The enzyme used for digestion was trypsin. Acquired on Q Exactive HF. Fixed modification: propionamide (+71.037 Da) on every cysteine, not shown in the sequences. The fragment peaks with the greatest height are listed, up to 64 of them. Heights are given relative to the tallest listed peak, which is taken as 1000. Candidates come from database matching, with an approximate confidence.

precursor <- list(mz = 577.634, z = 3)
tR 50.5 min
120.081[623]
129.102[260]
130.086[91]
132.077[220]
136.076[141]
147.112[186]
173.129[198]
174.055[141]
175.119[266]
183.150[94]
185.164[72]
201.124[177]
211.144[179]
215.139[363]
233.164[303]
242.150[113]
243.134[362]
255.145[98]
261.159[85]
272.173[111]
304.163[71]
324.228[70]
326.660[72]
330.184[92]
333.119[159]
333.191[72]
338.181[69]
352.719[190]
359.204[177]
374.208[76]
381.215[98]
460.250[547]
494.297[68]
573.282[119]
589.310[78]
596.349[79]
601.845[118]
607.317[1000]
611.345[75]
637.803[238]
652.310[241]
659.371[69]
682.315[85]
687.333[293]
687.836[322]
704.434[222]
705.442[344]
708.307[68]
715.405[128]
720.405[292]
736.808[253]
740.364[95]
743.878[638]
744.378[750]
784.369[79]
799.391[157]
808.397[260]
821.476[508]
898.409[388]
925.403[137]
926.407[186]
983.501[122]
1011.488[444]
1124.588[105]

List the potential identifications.
LSHPEGYGGLIFTSPR (confident, 99%)

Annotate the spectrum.
y1 (175.12), y2 (272.17), y3 (359.20), y4 (460.25), y5 (607.32), y5(2+) (304.16), y6 (720.41), b2 (201.12), b3 (338.18), b7 (784.37), b9 (898.41), b10 (1011.49), b11 (1124.59), y2-NH3 (255.15), y5-H2O (589.31), a2 (173.13), a10 (983.50), F immonium (120.08), Y immonium (136.08)

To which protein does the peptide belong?
Uroporphyrinogen-III synthase (UROS, F6QDV4), residues 50 to 65.

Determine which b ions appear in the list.
b2, b3, b7, b9, b10 and b11.

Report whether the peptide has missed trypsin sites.
Count: 0.